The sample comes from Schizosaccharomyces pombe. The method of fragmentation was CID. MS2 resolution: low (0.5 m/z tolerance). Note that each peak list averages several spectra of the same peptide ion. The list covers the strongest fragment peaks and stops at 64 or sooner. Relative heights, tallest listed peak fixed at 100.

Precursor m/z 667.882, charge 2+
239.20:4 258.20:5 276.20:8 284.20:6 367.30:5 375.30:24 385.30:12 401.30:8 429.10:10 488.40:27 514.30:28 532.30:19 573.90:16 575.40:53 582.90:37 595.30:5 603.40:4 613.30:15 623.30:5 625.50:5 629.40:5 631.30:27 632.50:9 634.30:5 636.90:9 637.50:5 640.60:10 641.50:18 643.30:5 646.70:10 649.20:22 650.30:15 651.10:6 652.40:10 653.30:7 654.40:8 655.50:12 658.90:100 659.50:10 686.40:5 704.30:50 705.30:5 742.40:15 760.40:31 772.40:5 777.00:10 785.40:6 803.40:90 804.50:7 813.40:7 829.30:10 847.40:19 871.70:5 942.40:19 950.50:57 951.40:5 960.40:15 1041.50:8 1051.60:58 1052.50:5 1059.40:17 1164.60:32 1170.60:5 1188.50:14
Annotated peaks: y(2) = 276.20, y(3) = 375.30, y(4) = 488.40, y(5) = 575.40, y(6) = 704.30, y(7) = 803.40, y(8) = 950.50, y(9) = 1051.60, y(10) = 1164.60, y(10)++ = 582.90, b(3) = 284.20, b(4) = 385.30, b(5) = 532.30, b(6) = 631.30, b(7) = 760.40, b(8) = 847.40, b(9) = 960.40, b(11) = 1188.50, y(2)-H2O = 258.20, y(6)-H2O = 686.40, y(7)-H2O = 785.40, y(10)-H2O++ = 573.90, y(11)-H2O++ = 623.30, b(4)-H2O = 367.30, b(5)-H2O = 514.30, b(6)-H2O = 613.30, b(7)-H2O = 742.40, b(8)-H2O = 829.30, b(9)-H2O = 942.40, b(10)-H2O = 1041.50, b(11)-H2O = 1170.60, a(6) = 603.40, prec-H2O++ = 658.90, y(6) isotope = 705.30, y(7) isotope = 804.50, y(8) isotope = 951.40, y(9) isotope = 1052.50
Sequence: AVLTFVESIVEK (very strong)
PTMs: none
Chemical formula: C62H103N13O19
Monoisotopic mass: 1333.7493 Da
Bonds covered: 10 of 11